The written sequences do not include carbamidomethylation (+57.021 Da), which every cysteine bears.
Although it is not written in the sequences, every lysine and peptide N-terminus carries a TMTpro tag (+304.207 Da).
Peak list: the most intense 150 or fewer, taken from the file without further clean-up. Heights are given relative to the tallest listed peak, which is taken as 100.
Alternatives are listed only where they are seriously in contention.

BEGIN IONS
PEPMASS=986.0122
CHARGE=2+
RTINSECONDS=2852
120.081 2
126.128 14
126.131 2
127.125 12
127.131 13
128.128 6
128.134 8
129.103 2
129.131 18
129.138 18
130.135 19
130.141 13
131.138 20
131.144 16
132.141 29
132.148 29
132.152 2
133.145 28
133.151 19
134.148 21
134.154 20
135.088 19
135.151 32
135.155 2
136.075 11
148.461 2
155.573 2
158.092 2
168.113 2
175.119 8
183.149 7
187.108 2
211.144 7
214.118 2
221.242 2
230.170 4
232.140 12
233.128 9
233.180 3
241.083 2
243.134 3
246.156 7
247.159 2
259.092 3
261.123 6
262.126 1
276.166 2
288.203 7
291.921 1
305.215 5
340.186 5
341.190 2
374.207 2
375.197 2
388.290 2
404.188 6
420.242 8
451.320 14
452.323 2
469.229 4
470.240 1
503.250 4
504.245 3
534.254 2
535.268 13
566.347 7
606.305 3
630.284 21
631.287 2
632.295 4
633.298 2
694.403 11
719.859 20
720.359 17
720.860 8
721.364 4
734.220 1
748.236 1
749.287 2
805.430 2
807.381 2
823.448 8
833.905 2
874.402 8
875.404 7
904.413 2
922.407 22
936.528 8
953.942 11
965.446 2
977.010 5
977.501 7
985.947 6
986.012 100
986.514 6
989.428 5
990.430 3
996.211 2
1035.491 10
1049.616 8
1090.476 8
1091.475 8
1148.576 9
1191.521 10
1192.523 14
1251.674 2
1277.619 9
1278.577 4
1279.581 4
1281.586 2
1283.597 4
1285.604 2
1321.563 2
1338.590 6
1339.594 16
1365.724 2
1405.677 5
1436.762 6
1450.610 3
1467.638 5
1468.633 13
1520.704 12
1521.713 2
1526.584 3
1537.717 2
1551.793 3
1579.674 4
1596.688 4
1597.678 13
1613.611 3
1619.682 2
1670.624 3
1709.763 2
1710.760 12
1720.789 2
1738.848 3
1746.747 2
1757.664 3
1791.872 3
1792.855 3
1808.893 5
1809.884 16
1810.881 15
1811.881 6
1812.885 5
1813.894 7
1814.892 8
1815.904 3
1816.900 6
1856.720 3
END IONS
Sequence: DDANSDILEQDK
Probability: 0.99
Competing matches: -
Calculated monoisotopic mass: 1970.0090 Da | Precursor error: +0.4 ppm | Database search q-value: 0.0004 | Protein match: Nuclear receptor coactivator 7 (Ncoa7, Q6DFV7) | Species: Mus musculus | Observed mass: 1970.010 Da | Stretches of unproven order: none
Peak assignments: 451.320 -> y1 | 566.347 -> y2 | 694.403 -> y3 | 823.448 -> y4 | 936.528 -> y5 | 1049.616 -> y6 | 1251.674 -> y8 | 1365.724 -> y9 | 1436.762 -> y10 | 1551.793 -> y11 | 420.242 -> b1 | 535.268 -> b2 | 606.305 -> b3 | 807.381 -> b5 | 922.407 -> b6 | 1035.491 -> b7 | 1148.576 -> b8 | 1277.619 -> b9 | 1405.677 -> b10 | 1520.704 -> b11 | 805.430 -> y4-H2O | 977.010 -> precursor-H2O++ | 977.501 -> precursor-NH3++ | 986.012 -> precursor++ | 305.215 -> tag ion | 126.128 -> reporter | 126.131 -> reporter | 127.125 -> reporter | 127.131 -> reporter | 128.128 -> reporter | 128.134 -> reporter | 129.131 -> reporter | 129.138 -> reporter | 130.135 -> reporter | 130.141 -> reporter | 131.138 -> reporter | 131.144 -> reporter | 132.141 -> reporter | 132.148 -> reporter | 132.152 -> reporter | 133.145 -> reporter | 133.151 -> reporter | 134.148 -> reporter | 134.154 -> reporter | 135.151 -> reporter | 135.155 -> reporter | 452.323 -> y1 iso1 | 986.514 -> precursor++ iso1 | 1521.713 -> b11 iso1

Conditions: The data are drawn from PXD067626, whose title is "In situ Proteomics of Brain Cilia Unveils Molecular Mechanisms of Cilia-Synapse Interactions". In terms of species, the sample is from Mus musculus. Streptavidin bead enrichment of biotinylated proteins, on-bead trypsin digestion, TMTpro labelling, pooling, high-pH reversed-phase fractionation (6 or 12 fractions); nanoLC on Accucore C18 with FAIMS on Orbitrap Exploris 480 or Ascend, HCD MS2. Sample details: extract: streptavidin-enriched biotinylated proteins; fraction: fraction 1. The digesting enzyme was trypsin. Fragmented by HCD.